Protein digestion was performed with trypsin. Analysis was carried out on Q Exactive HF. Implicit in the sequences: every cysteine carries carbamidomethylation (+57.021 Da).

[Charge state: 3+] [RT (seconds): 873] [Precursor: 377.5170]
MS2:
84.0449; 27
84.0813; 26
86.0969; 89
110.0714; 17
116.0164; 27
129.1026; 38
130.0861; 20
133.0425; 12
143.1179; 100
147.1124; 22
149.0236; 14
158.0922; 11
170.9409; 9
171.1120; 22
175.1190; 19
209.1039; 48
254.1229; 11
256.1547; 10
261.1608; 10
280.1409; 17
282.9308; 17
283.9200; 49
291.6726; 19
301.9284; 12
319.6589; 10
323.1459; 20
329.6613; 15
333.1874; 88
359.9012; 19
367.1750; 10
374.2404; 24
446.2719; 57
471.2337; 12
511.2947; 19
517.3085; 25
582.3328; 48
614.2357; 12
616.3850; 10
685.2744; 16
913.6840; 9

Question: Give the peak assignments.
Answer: 175.1190 y1 +R, 333.1874 y3 +GT, 446.2719 y4 +L, 517.3085 y5 +A, 209.1039 b2 +AH, 280.1409 b3 +A, 367.1750 b4 +S, 614.2357 b6 +SC, 685.2744 b7 +A, 158.0922 y1-NH3, 86.0969 immonium L/I, 110.0714 immonium H, 133.0425 immonium C(cam)

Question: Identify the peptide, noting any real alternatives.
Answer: AHASSCALGTR
Estimated confidence: very strong

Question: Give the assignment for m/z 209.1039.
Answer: At m/z 209.1039: b2, corresponding to the first 2 residues (AH), charge 1+.

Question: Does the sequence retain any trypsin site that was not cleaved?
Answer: Missed cleavages: none.

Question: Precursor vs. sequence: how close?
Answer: With a calculated m/z of 377.5172, the error comes to -0.6 ppm.

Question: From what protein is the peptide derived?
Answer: Lactococcin 972 family bacteriocin (BATR1942_20265, A0ABN3ZK52), residues 85 to 95.